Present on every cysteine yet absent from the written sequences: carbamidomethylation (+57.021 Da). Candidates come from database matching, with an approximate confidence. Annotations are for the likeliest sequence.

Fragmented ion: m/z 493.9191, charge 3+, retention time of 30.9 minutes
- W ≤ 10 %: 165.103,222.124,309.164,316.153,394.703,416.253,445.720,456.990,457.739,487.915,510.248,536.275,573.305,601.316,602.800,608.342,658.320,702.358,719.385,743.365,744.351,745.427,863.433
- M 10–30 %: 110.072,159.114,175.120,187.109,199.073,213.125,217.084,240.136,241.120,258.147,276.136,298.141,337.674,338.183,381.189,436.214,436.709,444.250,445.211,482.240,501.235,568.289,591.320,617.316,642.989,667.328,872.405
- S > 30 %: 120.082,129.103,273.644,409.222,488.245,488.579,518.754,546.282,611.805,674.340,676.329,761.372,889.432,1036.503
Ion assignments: {"y1 +R": 175.120, "y2 +Y": 338.183, "y3 +A": 409.222, "y4 +H": 546.282, "y4²⁺": 273.644, "y5 +A": 617.316, "y5²⁺": 309.164, "y6 +G": 674.340, "y6²⁺": 337.674, "y7 +S": 761.372, "y7²⁺": 381.189, "y8 +Q": 889.432, "y9 +F": 1036.503, "y9²⁺": 518.754, "y10²⁺ +V": 568.289, "y11²⁺ +S": 611.805, "y12²⁺ +E": 676.329, "b2 +KE": 258.147, "b4 +SV": 444.250, "b5 +F": 591.320, "b6 +Q": 719.385, "b8 +SG": 863.433, "b10²⁺ +AH": 536.275, "y7-H2O": 743.365, "y7-NH3": 744.351, "y8-NH3": 872.405, "y8-H2O²⁺": 436.214, "y8-NH3²⁺": 436.709, "y9-NH3²⁺": 510.248, "y11-H2O²⁺": 602.800, "y12-H2O²⁺": 667.328, "b2-H2O": 240.136, "b2-NH3": 241.120, "b5-H2O": 573.305, "b6-NH3": 702.358, "b7-H2O²⁺": 394.703, "a4": 416.253, "precursor-H2O³⁺": 487.915, "precursor-NH3³⁺": 488.245, "int SV-CO": 159.114, "int SV": 187.109, "int ES-H2O": 199.073, "int ES": 217.084, "int FQ": 276.136, "int ESV-H2O": 298.141, "int ESV": 316.153, "H immonium": 110.072, "F immonium": 120.082, "precursor-NH3³⁺ iso1": 488.579}
Ranking:
- KESVFQSGAHAYR, very high
Elemental formula: C65H98N20O20
Theoretical neutral mass: 1478.7266 Da
Mass error: +6.0 ppm
Explained intensity: 83%
Source protein: Sialidase-2 (NEU2, Q9Y3R4)
Protein's organism: Homo sapiens
Neutral mass: 1478.735 Da
Stretches of unproven order: none

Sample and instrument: Source species: Homo sapiens. Peptides were fragmented with HCD.